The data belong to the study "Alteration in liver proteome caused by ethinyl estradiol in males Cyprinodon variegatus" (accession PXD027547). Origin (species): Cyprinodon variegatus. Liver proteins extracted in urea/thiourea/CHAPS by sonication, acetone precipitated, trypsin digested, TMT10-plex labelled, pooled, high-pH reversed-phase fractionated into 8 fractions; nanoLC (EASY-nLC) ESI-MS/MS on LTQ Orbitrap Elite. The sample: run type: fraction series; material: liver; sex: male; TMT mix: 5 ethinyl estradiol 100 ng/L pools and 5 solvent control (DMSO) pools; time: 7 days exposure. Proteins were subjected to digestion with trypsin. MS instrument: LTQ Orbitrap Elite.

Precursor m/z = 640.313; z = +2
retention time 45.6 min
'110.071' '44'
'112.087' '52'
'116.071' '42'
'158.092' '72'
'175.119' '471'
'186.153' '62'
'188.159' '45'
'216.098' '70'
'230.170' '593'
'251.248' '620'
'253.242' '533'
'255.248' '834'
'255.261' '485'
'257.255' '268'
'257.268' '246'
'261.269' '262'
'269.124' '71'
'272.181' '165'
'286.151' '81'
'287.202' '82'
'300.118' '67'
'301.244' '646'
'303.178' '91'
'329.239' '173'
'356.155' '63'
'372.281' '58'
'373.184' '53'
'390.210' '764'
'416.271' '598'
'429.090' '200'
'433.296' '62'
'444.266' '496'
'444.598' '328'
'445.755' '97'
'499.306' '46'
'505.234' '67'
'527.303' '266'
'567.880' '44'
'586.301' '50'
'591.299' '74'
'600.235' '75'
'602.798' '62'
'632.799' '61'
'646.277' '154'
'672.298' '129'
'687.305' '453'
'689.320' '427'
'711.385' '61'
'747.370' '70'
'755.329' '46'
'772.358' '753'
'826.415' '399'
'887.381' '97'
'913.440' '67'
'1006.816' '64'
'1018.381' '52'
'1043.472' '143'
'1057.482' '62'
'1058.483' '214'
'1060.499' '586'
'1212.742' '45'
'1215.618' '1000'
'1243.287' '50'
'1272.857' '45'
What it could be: {"(tmt)-VDM(ox)PSDSQR": 0.99}
Modifications: a TMT 6/10/11-plex tag on the N-terminus and oxidation on M3 | Elemental formula: C48[13C]4H87N14[15N]O20S | Explained intensity: 44% | Cleavages seen: 7 of 8 | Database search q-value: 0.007 | Protein match: N-acetyltaurine hydrolase (A0A3Q2EGX4) | Residues: 269-277 | Species: Cyprinodon variegatus | Neutral mass: 1278.611 Da
Assignments: y1 +R (175.12); y2 +Q (303.18); y3 +S (390.21); y4 +D (505.23); y6 +PS (689.32); b1 +(tmt)-V (329.24); b2 +D (444.27); b3 +M(ox) (591.30); y1-NH3 (158.09); y2-NH3 (286.15); y3-NH3 (373.18); y6-NH3 (672.30); y7-CH4SO (772.36); y8-CH4SO (887.38); b3-CH4SO (527.30); b5-CH4SO (711.39); b6-CH4SO (826.42); a1 (301.24); a2 (416.27); internal PSD (300.12); imm. R-NH3 (112.09); tag ion (230.17)